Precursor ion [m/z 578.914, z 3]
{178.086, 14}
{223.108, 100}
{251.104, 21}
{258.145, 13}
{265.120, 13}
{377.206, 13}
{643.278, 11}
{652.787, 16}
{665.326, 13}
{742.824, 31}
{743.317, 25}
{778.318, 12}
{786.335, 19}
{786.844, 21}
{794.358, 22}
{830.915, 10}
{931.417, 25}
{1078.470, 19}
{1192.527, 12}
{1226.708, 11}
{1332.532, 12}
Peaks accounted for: a2+ at 223.108, y12++ at 742.824, y8+ at 931.417, y7+ at 794.358, b2+ at 251.104, y13++ at 786.335, y2-H2O+ at 258.145, y3+ at 377.206, y10+ at 1192.527
Hits:
* YSYENFHENSSTEK 99%
Cleavages seen: 6 of 13 | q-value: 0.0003 | Measured neutral mass: 1733.720 Da | Residues whose order the peaks leave open: Y3-E4, N5-F6, E8-S11, T12-K14

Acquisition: Conditions of this sample: organism: Plasmodium falciparum; strain: NF54; extract: streptavidin pull-down of biotinylated proteins; method: nanoLC-MS/MS Orbitrap Exploris 480 DDA positive mode. Protease: trypsin. Fragmentation was carried out by HCD.